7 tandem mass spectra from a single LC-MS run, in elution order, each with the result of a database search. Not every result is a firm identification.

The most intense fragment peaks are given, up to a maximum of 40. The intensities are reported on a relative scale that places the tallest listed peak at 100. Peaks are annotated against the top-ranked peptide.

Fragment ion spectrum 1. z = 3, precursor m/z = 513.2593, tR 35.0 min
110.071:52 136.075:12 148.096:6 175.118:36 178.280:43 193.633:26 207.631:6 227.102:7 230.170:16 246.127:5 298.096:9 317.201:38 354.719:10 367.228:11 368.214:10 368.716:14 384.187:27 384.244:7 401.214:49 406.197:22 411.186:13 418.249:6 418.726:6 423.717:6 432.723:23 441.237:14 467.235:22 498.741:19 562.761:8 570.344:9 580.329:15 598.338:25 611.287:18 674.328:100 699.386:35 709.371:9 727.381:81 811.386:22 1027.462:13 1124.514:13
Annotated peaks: 175.118 [y1]; 401.214 [y3]; 674.328 [y5]; 811.386 [y6]; 406.197 [y6²⁺]; 1027.462 [y8]; 1124.514 [y9]; 562.761 [y9²⁺]; 611.287 [y10²⁺]; 317.201 [b1]; 598.338 [b4]; 727.381 [b5]; 432.723 [b6²⁺]; 384.187 [y3-NH3]; 580.329 [b4-H2O]; 709.371 [b5-H2O]; 423.717 [b6-H2O²⁺]; 570.344 [a4]; 699.386 [a5]; 227.102 [internal-PE]; 298.096 [internal-HC(cam)]; 411.186 [internal-PPSE]; 110.071 [imm H]; 230.170 [intact tag]
Proposed sequence: (tmt)-SPPSEHC(cam)IPER (99%)
Calculated monoisotopic mass: 1536.7558 Da
Observed mass: 1536.756 Da
Residues whose order the peaks leave open: C7-I8, P9-E10

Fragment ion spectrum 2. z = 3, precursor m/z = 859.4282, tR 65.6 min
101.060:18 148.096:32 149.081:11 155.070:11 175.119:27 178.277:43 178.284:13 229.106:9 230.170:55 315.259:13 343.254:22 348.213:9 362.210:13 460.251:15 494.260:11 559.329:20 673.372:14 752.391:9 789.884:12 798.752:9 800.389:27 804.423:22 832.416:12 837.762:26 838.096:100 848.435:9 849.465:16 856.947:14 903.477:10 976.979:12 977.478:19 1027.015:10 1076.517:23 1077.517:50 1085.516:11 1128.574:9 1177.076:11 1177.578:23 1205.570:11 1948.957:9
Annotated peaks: 175.119 [y1]; 460.251 [y3]; 800.389 [y6]; 343.254 [b1]; 559.329 [b3]; 673.372 [b4]; 903.477 [b6-CH4SO]; 315.259 [a1]; 837.762 [prec-CH4SO³⁺]; 230.170 [intact tag]; 838.096 [prec-CH4SO³⁺ 13C]
Proposed sequence: (tmt)-ITDNM(ox)FC(cam)AGYK(tmt)PNEGK(succ)R with an M+1 precursor (40%)
Observed mass: 2575.263 Da (M+1 peak)

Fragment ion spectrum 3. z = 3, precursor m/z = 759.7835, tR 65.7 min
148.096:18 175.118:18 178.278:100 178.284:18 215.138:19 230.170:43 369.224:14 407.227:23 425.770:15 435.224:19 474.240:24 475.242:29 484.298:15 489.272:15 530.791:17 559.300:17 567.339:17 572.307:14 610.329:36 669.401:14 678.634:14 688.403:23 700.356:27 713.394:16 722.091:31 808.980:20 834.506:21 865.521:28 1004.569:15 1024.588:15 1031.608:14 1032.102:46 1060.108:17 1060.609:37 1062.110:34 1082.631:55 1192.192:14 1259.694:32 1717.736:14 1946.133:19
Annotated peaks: 175.118 [y1]; 369.224 [y3]; 610.329 [y6]; 484.298 [y7²⁺]; 1259.694 [y9]; 808.980 [y10²⁺]; 865.521 [y11²⁺]; 669.401 [y13³⁺]; 1032.102 [y14²⁺]; 688.403 [y14³⁺]; 1082.631 [y15²⁺]; 722.091 [y15³⁺]; 215.138 [b2]; 435.224 [b4]; 834.506 [b10²⁺]; 407.227 [a4]; 230.170 [intact tag]
Proposed sequence: ITGYIIK(tmt)YEK(tmt)PGSPPR (99%)
Calculated monoisotopic mass: 2276.3298 Da
Observed mass: 2276.329 Da
Residues whose order the peaks leave open: Y8-E9, P11-S13

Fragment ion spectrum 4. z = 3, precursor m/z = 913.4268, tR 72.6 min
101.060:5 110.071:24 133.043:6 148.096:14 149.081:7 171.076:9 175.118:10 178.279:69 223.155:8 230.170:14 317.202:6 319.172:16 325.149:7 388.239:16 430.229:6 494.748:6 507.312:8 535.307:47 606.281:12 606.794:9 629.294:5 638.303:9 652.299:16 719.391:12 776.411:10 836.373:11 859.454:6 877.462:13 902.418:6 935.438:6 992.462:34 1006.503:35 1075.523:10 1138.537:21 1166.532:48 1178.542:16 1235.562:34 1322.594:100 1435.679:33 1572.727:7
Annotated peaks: 175.118 [y1]; 319.172 [y3]; 606.281 [y6]; 836.373 [y8]; 935.438 [y9]; 992.462 [y10]; 1178.542 [y11]; 1235.562 [y12]; 1322.594 [y13]; 1435.679 [y14]; 1572.727 [y15]; 317.202 [b1]; 388.239 [b2]; 535.307 [b3]; 719.391 [b5]; 776.411 [b6]; 877.462 [b7]; 1006.503 [b8]; 1166.532 [b9]; 652.299 [b10²⁺]; 902.418 [b15²⁺]; 859.454 [b7-H2O]; 507.312 [a3]; 1138.537 [a9]; 110.071 [imm H]; 133.043 [imm C(cam)]; 230.170 [intact tag]
Proposed sequence: (tmt)-SAFPSGTEC(cam)HISGWGVTETGEGSR (99%)
Calculated monoisotopic mass: 2737.2605 Da
Observed mass: 2737.259 Da
Residues whose order the peaks leave open: P4-S5, T17-E18, T19-E21, G22-S23

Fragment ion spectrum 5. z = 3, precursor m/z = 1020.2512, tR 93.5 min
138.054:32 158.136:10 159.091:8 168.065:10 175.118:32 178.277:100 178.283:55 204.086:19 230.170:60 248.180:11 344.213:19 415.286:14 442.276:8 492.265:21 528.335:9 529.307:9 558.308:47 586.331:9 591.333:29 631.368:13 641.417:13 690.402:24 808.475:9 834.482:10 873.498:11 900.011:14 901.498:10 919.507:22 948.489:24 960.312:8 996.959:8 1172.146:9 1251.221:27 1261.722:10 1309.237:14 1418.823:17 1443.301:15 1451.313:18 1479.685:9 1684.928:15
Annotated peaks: 175.118 [y1]; 442.276 [y4]; 529.307 [y5]; 948.489 [y9]; 1418.823 [y11]; 1684.928 [y13]; 1251.221 [y18²⁺]; 834.482 [y18³⁺]; 344.213 [b1]; 558.308 [b3]; 1261.722 [b7]; 631.368 [b7²⁺]; 1309.237 [b17²⁺]; 415.286 [a2]; 230.170 [intact tag]
Proposed sequence: (tmt)-NVN(deam)FQK(tmt)AIHEK(tmt)LGQYASPVAR (90%)
Calculated monoisotopic mass: 3057.7332 Da
Observed mass: 3057.732 Da
Residues whose order the peaks leave open: V2-N3, F4-A7, H9-E10, K11-L12, G13-A16, P18-A20

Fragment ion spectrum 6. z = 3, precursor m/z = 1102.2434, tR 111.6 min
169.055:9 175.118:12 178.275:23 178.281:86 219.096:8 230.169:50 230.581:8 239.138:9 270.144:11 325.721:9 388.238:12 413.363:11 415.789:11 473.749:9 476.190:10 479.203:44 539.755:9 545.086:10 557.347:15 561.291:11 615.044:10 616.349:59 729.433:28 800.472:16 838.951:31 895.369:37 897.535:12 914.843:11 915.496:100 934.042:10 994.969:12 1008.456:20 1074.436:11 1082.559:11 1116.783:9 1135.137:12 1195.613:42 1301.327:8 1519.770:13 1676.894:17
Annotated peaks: 175.118 [y1]; 479.203 [y4]; 895.369 [y8]; 1008.456 [y9]; 1676.894 [y13]; 838.951 [y13²⁺]; 1082.559 [y18²⁺]; 1195.613 [y20²⁺]; 388.238 [b2]; 616.349 [b4]; 729.433 [b5]; 800.472 [b6]; 915.496 [b7]; 230.169 [intact tag]
Proposed sequence: (tmt)-SALDIADPEGSLTEPLTK(tmt)LPGFDSC(cam)GR (90%)
Calculated monoisotopic mass: 3303.7063 Da
Observed mass: 3303.708 Da
Residues whose order the peaks leave open: S1-A2, L3-D4, P8-E9, G10-E14, P15-K18, P20-D23, S24-G26

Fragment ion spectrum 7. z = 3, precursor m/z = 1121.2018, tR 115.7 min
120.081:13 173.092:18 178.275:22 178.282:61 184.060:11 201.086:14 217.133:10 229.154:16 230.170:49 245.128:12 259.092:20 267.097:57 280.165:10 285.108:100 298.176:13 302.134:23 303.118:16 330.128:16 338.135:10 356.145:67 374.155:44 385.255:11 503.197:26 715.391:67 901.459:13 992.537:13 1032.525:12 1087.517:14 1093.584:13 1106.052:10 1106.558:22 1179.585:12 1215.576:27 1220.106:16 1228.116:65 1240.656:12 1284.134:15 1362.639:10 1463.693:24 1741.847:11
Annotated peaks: 229.154 [y2]; 385.255 [y3]; 715.391 [y6]; 901.459 [y8]; 1087.517 [y10]; 1215.576 [y12]; 1362.639 [y13]; 1463.693 [y14]; 120.081 [imm F]; 230.170 [intact tag]
Proposed sequence: (tmt)-TTAEEFQPFFNEK(succ)TFGAGEADC(cam)GLRPL (40%)
Observed mass: 3360.584 Da

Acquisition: The study covers Canis lupus familiaris and Angiostrongylus vasorum. Conditions of this sample: material: serum; health: healthy; tmt channels: Angiostrongylus vasorum ESP-treated and PBS control, 5 dogs each; extract: post-polymer N-terminal peptides (TAILS). Proteins were digested with trypsin. MS/MS on Orbitrap Fusion Lumos, fragmentation by HCD.